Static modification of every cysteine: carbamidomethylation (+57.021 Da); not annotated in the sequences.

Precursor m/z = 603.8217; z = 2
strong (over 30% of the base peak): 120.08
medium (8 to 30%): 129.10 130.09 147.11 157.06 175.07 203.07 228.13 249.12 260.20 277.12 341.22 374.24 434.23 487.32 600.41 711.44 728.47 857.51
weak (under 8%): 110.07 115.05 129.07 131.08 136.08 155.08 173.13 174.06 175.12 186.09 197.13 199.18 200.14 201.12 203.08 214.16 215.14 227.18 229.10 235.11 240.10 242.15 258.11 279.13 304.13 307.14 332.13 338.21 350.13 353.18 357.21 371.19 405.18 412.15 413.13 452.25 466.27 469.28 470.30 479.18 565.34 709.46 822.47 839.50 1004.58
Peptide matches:
#1 SDFEQLLNIK - very high, 99%
Modifications: none
Formula: C54H87N13O18
Backbone bonds with an ion: 8 of 9
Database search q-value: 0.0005
Precursor neutral mass: 1205.629 Da
Order taken from the database: S1-D2
Marked peaks: 120.08: immonium F; 129.10: y1-H2O; 130.09: y1-NH3; 147.11: y1; 175.07: a2; 199.18: internal-LL-CO; 200.14: internal-LN-CO; 203.07: b2; 214.16: internal-QL-CO; 227.18: internal-LL; 228.13: internal-LN; 240.10: internal-EQ-H2O; 242.15: internal-QL; 249.12: internal-FE-CO; 258.11: internal-EQ; 260.20: y2; 277.12: internal-FE; 332.13: b3-H2O; 341.22: internal-LLN; 350.13: b3; 353.18: internal-EQL-H2O; 357.21: y3-NH3; 371.19: internal-EQL; 374.24: y3; 405.18: internal-FEQ; 469.28: internal-QLLN; 470.30: y4-NH3; 479.18: b4; 487.32: y4; 600.41: y5; 711.44: y6-NH3; 728.47: y6; 839.50: y7-H2O; 857.51: y7; 1004.58: y8

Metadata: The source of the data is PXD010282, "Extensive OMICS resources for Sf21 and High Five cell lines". Species in the dataset: Spodoptera frugiperda and Trichoplusia ni. Conditions of this sample: strain: Sf21; material: cells; extract: tryptic peptides, high pH reversed-phase prefractionated; method: MaxQuant Andromeda peak list, HCD FTMS. Proteolysis: trypsin. Processing: isotope clusters collapsed and converted to charge 1; other peaks left as measured.